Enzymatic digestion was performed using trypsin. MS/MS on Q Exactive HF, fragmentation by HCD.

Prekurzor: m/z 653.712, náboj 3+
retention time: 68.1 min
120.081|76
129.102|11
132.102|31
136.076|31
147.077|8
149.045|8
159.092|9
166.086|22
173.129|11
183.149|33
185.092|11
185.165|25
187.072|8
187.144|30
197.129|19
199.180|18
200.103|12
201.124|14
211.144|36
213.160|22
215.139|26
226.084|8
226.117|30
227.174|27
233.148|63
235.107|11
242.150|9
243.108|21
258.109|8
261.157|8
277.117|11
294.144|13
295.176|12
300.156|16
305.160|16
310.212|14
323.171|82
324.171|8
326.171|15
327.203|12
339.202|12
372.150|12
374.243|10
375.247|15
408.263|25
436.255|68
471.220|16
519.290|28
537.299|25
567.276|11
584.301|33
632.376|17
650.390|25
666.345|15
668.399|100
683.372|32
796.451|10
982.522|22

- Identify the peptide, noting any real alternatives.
  1) LVNQEVLADPLVPPQLTI	near certain

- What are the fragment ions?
  132.102 = y1+; 185.165 = a2+; 213.160 = b2+; 215.139 = y2-H2O+; 233.148 = y2+; 300.156 = internal-LAD; 310.212 = internal-PLV; 323.171 = internal-PPQ; 326.171 = internal-DPL; 327.203 = b3+; 339.202 = internal-PQL; 372.150 = internal-NQE; 436.255 = internal-PPQL; 471.220 = internal-VNQE; 567.276 = b5-NH3+; 584.301 = b5+; 632.376 = internal-PLVPPQ; 650.390 = y6-H2O+; 666.345 = b6-NH3+; 668.399 = y6+; 683.372 = b6+; 796.451 = b7+; 982.522 = b9+